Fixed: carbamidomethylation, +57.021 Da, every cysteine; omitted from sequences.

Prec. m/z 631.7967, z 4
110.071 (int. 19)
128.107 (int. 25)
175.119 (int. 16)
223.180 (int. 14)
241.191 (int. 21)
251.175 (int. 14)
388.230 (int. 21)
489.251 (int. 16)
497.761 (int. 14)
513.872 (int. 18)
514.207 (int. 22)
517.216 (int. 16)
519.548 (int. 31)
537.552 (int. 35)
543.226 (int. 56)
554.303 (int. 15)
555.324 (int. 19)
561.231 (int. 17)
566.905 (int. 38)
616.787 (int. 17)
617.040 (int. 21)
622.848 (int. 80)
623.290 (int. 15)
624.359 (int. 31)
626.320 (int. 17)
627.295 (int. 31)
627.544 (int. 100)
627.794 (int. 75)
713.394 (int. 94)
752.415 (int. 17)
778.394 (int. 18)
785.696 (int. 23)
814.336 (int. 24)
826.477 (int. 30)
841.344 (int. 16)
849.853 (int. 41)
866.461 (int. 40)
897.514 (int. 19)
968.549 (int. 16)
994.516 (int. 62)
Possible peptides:
- (ac)-KMEESRDDQHEEAALSAAHLSK [doubtful, 30%]
- something unlisted [leaning, 70%]
Precursor neutral mass: 2523.158 Da
What each peak is: y5 555.324, y7 +SA 713.394, y8 +L 826.477, y9 +A 897.514, y10 +A 968.549, b8++ 517.216, b12+++ 519.548, b13++ +A 814.336, b13+++ 543.226, b14++ +A 849.853, b14+++ 566.905, b14-NH3++ 841.344, parent-H2O++++ 627.295, parent-NH3++++ 627.544, imm H 110.071, parent-NH3++++ iso1 627.794

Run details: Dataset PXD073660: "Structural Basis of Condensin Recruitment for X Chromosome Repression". Source organism: Caenorhabditis elegans. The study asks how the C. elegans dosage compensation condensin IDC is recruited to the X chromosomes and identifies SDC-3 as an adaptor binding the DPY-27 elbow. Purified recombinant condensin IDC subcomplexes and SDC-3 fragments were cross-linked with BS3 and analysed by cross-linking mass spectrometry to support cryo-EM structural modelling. Conditions of this sample: treatment: BS3 cross-linking; dose: 0.5 mM BS3; extract: in-gel trypsin digest of cross-linked bands. The proteins were cleaved with trypsin. Instrument of acquisition: Orbitrap Ascend.